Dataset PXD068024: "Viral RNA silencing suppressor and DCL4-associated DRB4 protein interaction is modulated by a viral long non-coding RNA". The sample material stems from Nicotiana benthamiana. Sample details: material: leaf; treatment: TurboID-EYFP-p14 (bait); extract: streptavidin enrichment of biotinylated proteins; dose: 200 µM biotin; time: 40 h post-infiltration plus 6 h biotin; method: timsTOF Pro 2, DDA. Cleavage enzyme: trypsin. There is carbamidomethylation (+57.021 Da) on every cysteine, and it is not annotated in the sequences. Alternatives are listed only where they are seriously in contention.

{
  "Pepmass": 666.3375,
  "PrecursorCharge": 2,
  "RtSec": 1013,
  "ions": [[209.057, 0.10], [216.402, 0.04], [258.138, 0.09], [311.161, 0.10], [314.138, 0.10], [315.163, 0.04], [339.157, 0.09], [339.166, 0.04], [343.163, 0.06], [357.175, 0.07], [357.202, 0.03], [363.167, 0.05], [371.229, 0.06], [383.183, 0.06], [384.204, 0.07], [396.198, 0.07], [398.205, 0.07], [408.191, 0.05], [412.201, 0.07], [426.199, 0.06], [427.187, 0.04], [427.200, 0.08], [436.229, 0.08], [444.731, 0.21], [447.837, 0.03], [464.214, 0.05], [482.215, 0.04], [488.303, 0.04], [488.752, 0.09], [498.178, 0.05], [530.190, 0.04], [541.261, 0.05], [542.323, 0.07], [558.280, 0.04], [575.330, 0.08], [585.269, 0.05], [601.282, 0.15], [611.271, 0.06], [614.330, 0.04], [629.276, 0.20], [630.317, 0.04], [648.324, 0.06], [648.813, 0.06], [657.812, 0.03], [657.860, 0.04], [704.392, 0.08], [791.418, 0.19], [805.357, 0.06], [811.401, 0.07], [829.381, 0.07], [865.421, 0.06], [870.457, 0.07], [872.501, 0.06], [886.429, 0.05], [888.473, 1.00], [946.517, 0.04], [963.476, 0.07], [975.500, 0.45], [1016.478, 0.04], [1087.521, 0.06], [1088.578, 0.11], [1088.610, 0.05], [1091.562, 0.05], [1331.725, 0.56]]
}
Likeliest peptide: ENLSPSESVELK
Posterior probability: 0.99
Modifications: none
Elemental formula: C56H94N14O23
Theoretical neutral mass: 1330.6616 Da
Backbone bonds with an ion: 7 of 11
Precursor neutral mass: 1330.660 Da
Peak labels: 315.163: internal NLS | 339.166: b3-H2O | 357.175: b3 | 371.229: y3-H2O | 426.199: b4-H2O | 427.187: b4-NH3 | 436.229: y8-NH3 2+ | 444.731: y8 2+ | 488.303: y4 | 541.261: b5 | 575.330: y5 | 611.271: b6-NH3 | 629.276: internal PSESVE | 657.812: precursor-NH3 2+ | 704.392: y6 | 791.418: y7 | 870.457: y8-H2O | 888.473: y8 | 975.500: y9 | 1088.578: y10